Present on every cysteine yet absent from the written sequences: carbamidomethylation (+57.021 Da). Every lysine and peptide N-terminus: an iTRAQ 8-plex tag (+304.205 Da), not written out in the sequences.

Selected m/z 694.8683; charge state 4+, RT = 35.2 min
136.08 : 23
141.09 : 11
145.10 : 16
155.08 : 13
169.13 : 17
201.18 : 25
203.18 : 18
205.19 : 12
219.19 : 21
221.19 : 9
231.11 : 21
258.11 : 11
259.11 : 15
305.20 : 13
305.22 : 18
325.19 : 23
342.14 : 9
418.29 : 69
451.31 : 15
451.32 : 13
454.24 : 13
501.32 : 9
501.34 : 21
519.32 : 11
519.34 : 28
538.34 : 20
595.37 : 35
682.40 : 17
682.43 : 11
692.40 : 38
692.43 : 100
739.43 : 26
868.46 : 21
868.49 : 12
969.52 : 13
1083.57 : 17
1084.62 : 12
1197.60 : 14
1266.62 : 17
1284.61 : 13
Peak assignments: y1+ 451.32, y2+ 538.34, y3+ 595.37, y4+ 692.43, b1+ 418.29, b2+ 519.34, b3+ 682.40, b4+ 739.43, b5+ 868.46, b6+ 969.52, b8+ 1083.57, b9+ 1197.60, b10+ 1284.61, b2-H2O+ 501.34, b10-H2O+ 1266.62, PG internal 155.08, QE internal 258.11, PVQ internal 325.19, Imm-Y 136.08
Proposed peptide: ITYGETGGNSPVQEFTVPGSK
Confidence: secure, 99%
Also possible: n/a
Modified residues: only the fixed ones
Elemental formula: C109[13C]14H194N30[15N]2O40
Theoretical neutral mass: 2775.4540 Da
Matched intensity: 60%
Protein match: Fibronectin (FN1, A0ABI7ZUC0)
Species: Felis catus
Observed mass: 2775.444 Da
Residues the ladder does not order: P11-V17

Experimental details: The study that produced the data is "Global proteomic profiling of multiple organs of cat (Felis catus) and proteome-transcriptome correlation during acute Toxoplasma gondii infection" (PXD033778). Species: Felis catus. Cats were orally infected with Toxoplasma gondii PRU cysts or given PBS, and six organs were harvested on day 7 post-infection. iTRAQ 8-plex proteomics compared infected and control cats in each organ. Sample details: time: 7 days post-infection. Digestion was done with trypsin. Measured on TripleTOF 5600.